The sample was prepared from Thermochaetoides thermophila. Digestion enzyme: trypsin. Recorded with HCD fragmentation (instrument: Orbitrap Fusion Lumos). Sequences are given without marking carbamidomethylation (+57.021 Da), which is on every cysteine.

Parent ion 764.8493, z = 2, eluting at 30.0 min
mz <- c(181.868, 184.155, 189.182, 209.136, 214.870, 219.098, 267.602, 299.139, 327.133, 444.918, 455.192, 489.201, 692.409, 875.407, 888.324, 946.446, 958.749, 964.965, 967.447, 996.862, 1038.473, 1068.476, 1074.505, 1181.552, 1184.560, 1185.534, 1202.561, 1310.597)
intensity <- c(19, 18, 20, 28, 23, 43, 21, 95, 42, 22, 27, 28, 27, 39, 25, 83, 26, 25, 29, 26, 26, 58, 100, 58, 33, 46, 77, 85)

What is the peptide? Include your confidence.
1) YYQQAERELEAE, 99%

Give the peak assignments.
219.098  y2
875.407  y7
946.446  y8
1074.505  y9
1202.561  y10
327.133  b2
455.192  b3
1068.476  b8
1181.552  b9
1310.597  b10
1184.560  y10-H2O
1185.534  y10-NH3
299.139  a2

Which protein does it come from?
NADH-ubiquinone oxidoreductase-like protein (CTHT_0011100, G0S0S8, Chaetomium thermophilum), residues 171 to 182.

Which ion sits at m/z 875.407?
m/z 875.407: y7, the last 7 residues (ERELEAE), charge 1+.